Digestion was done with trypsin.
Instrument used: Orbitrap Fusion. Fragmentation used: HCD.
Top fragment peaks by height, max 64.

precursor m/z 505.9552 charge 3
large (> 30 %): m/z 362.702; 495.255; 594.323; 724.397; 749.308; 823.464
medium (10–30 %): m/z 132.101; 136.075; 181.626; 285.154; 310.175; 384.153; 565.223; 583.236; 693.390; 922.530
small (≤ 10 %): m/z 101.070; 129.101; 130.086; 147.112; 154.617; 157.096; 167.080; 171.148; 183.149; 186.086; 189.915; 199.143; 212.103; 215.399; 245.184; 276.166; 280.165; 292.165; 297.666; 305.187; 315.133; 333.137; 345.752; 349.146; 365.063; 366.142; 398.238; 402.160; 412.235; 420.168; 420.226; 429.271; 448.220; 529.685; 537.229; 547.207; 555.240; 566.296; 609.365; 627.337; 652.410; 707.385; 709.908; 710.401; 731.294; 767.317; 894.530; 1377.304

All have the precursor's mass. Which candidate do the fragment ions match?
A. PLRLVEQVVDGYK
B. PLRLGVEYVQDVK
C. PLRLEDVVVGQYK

Option C, PLRLEDVVVGQYK. How many b and y ions does each candidate match? 3 for A, 2 for B and 14 for C.

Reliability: very high, 99%
Peak identities:
101.070: immonium Q
129.101: y_1-H2O
130.086: y_1-NH3
136.075: immonium Y
147.112: y_1
157.096: VG internal
171.148: VV-CO internal
183.149: a_2
186.086: GQ internal
199.143: VV internal
285.154: VGQ internal
292.165: y_2-H2O
297.666: y_5 2+
305.187: b_5 2+
310.175: y_2
362.702: b_6 2+
412.235: b_7 2+
420.226: y_3-H2O
448.220: VGQY internal
495.255: y_4
594.323: y_5
609.365: b_5
693.390: y_6
709.908: y_12 2+
724.397: b_6
823.464: b_7
922.530: b_8